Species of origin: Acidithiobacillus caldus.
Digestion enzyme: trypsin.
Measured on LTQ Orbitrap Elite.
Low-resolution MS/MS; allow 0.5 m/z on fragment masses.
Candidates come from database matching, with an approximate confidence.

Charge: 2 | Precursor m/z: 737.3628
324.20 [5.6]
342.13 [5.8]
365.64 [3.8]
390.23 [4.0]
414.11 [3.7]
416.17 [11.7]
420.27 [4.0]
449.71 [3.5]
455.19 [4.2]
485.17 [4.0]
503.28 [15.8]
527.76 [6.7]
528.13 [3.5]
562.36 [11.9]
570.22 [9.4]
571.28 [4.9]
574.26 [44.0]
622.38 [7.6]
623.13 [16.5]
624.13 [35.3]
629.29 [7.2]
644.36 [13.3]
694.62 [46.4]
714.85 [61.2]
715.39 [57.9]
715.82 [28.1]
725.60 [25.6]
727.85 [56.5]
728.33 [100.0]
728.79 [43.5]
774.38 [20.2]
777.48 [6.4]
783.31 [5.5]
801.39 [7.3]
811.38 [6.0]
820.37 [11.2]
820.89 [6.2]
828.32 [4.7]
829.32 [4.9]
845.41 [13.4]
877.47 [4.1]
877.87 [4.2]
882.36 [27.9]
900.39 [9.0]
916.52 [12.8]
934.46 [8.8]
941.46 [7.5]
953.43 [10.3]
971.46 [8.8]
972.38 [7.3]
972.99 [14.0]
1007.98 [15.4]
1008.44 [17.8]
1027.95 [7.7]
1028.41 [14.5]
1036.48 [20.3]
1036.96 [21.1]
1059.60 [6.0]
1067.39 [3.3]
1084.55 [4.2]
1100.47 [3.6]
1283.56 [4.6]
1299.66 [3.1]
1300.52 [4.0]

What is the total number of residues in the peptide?
A total of 14 residues.

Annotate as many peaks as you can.
y(4)-H2O	485.17
y(4)	503.28
y(5)	574.26
b(6)	629.29
precursor-H2O²⁺	728.33
y(7)	774.38
b(8)-H2O	783.31
b(8)	801.39
y(8)-NH3	828.32
y(8)	845.41
b(9)-H2O	882.36
b(9)	900.39
y(9)	916.52
b(10)-H2O	953.43
b(10)	971.46
y(10)-NH3	1028.41
b(11)	1100.47
b(13)	1299.66

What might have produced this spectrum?
LAEDEAATVAEAQR, probability 0.99